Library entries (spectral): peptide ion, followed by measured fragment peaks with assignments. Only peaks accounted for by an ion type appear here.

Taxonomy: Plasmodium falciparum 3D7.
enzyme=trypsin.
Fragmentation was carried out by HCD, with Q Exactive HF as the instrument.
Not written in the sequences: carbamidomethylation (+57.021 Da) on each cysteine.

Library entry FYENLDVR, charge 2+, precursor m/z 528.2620
84.0448(70)[immonium E-H2O] 86.0969(537)[immonium L/I] 87.0556(54)[immonium N] 88.0396(55)[immonium D] 102.0553(62)[immonium E]
112.0873(33)[immonium R-NH3] 120.0809(999)[immonium F] 136.0757(852)[immonium Y] 158.0922(49)[y1-NH3] 175.1191(241)[y1]
200.1396(32)[int NL-CO] 201.1237(41)[int LD-CO] 226.0825(22)[int EN-H2O] 228.1338(59)[int NL] 229.1179(21)[int LD]
244.0925(34)[int EN] 257.1617(49)[y2-NH3] 265.1177(37)[int YE-CO] 274.1871(710)[y2] 283.1439(343)[a2]
293.1137(28)[int YE] 311.1376(32)[b2] 372.1862(26)[y3-NH3] 389.2141(34)[y3] 407.1560(20)[int YEN]
472.2014(21)[int ENLD] 502.2958(25)[y4] 616.3420(119)[y5] 727.3763(42)[y6-H2O] 745.3836(194)[y6]
908.4473(68)[y7]
Probability correct: 99%

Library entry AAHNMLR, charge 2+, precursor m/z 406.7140
86.0972(999)[immonium L/I] 87.0560(39)[immonium N] 104.0535(26)[immonium M] 110.0719(689)[immonium H] 112.0876(41)[immonium R-NH3]
115.0872(116)[a2] 143.0819(21)[b2] 158.0929(41)[y1-NH3] 175.1195(225)[y1] 181.1091(22)[int AH-CO]
209.1034(44)[int AH] 246.0910(36)[int NM] 252.1105(57)[int HN] 262.1280(34)[b3-H2O] 271.1758(42)[y2-NH3]
280.1410(29)[b3] 288.2035(32)[y2] 327.1656(21)[y5-NH3^2] 335.6776(139)[y5^2] 419.2449(75)[y3]
516.2602(47)[y4-NH3] 533.2881(233)[y4] 670.3438(43)[y5]
Probability correct: 95%

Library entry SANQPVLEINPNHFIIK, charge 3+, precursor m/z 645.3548
147.1127(914)[y1] 159.0768(823)[b2] 187.1436(209)[y3^2] 260.1968(600)[y2] 273.1194(497)[b3]
373.2805(321)[y3] 657.4078(345)[y5] 868.5064(999)[y7] 982.5473(469)[y8] 1095.6271(296)[y9]
1337.7456(302)[y11]
Probability correct: 99%

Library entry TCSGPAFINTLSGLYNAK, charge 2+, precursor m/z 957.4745
136.0757(999)[immonium Y] 147.1127(770)[y1] 218.1499(444)[y2] 226.1187(334)[int GPA] 234.0900(507)[a2]
242.1142(242)[int SGP] 262.0874(495)[b2] 313.1491(351)[int SGPA] 315.1663(403)[y3-NH3] 316.1642(758)[int PAF]
332.1915(606)[y3] 478.2329(280)[y4-NH3] 495.2561(736)[y4] 665.3622(531)[y6] 752.3855(488)[y7]
865.4857(454)[y8] 966.5220(588)[y9] 1080.5521(737)[y10] 1193.6564(362)[y11] 1340.6985(404)[y12]
Probability correct: 99%